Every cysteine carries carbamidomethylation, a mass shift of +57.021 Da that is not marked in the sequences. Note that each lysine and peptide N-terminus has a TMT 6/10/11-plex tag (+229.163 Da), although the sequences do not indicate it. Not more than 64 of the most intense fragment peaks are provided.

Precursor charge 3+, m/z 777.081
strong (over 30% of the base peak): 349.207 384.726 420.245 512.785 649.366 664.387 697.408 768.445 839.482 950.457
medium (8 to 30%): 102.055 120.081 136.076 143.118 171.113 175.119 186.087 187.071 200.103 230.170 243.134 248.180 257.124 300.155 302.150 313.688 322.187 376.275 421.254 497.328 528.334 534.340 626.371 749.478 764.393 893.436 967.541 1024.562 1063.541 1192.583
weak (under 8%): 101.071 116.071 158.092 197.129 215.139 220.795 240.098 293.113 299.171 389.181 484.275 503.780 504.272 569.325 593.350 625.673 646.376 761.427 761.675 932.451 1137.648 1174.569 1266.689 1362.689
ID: GPIEAAAQGLELGEN[+0.9840]DLVFR (99%)
Molecular formula: C100[13C]4H166N25[15N]O34; Calculated monoisotopic mass: 2328.2164 Da; Intensity explained: 59%; Backbone bonds with an ion: 17 of 19; Stretches of unproven order: G1-I3
Fragment annotation: 101.07 imm Q, 102.06 imm E, 120.08 imm F, 143.12 internal GL-CO, 158.09 y1-NH3, 171.11 internal GL, 175.12 y1, 186.09 internal QG, 187.07 internal GE, 200.10 internal AQ, 215.14 internal IE-CO, 230.17 whole tag, 243.13 internal IE, 257.12 internal AQG, 299.17 internal QGL, 300.16 internal GLE, 322.19 y2, 421.25 y3, 497.33 b3, 534.34 y4, 626.37 b4, 649.37 y5, 697.41 b5, 764.39 y6, 768.45 b6, 839.48 b7, 893.44 y7, 932.45 y8-H2O, 950.46 y8, 967.54 b8, 1024.56 b9, 1063.54 y9, 1137.65 b10, 1174.57 y10-H2O, 1192.58 y10, 1266.69 b11, 1362.69 y12

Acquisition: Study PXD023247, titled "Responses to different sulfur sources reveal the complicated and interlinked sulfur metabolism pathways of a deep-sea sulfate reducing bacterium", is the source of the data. Derived from Oceanidesulfovibrio marinus. Cells lysed by sonication in 8 M urea; reduced, alkylated, trypsin digested; TMT labelled, pooled; high-pH reverse-phase fractionation; nanoLC-MS/MS on Q Exactive Plus, NSI positive mode, data-dependent acquisition. The sample: run type: fraction series; strain: CS1; material: cells. Proteins were proteolysed with trypsin. MS2 spectra: HCD, acquired on Q Exactive Plus.